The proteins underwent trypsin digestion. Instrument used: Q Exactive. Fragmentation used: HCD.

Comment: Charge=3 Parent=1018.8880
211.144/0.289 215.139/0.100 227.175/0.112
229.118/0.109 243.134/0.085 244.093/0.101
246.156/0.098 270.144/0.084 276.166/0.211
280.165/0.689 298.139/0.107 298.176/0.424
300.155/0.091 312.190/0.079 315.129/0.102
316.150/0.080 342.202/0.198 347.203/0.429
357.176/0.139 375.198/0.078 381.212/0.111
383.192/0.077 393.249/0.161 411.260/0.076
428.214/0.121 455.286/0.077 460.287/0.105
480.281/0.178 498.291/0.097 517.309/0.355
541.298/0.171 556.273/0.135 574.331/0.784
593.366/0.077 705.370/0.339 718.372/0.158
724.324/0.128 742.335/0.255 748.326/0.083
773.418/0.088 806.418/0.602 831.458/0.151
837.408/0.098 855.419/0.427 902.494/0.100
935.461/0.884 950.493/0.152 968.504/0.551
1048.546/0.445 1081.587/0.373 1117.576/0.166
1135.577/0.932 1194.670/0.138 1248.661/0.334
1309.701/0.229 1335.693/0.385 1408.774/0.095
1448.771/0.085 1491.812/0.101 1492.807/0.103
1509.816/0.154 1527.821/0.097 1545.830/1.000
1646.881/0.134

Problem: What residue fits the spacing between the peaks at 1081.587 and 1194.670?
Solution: The spacing comes out at 113.083. That corresponds to leucine or isoleucine (L/I), residue mass 113.084.

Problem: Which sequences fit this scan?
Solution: LAGDAGAGEILLLDVTPLSLSIETMGGIATR
ID confidence: 0.99

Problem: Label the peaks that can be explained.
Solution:
y2 276.166
y3 347.203
y4 460.287
y5 517.309
y6 574.331
y7 705.370
y8 806.418
y9 935.461
y10 1048.546
y11 1135.577
y12 1248.661
y13 1335.693
y14 1448.771
y15 1545.830
y15++ 773.418
y16 1646.881
b4 357.176
b5 428.214
b7 556.273
b9 742.335
b10 855.419
b11 968.504
b12 1081.587
b13 1194.670
b14 1309.701
b15 1408.774
b16 1509.816
y11-H2O 1117.576
y15-H2O 1527.821
b9-H2O 724.324
b10-H2O 837.408
b11-H2O 950.493
b16-H2O 1491.812
int(PL) 211.144
int(EI-CO) 215.139
int(IL) 227.175
int(LD) 229.118
int(EI) 243.134
int(AGD) 244.093
int(VTP-H2O) 280.165
int(DVT-H2O) 298.139
int(VTP) 298.176
int(GEI) 300.155
int(TPL) 312.190
int(AGDA) 315.129
int(DVT) 316.150
int(LLD) 342.202
int(VTPL) 411.260
int(LLLD) 455.286
int(PLSLS) 498.291
b16-H2O 13C 1492.807

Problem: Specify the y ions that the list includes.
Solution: y2, y3, y4, y5, y6, y7, y8, y9, y10, y11, y12, y13, y14, y15 and y16.

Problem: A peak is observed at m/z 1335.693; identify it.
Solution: m/z 1335.693 = y13; the last 13 residues (SLSIETMGGIATR), charge 1+.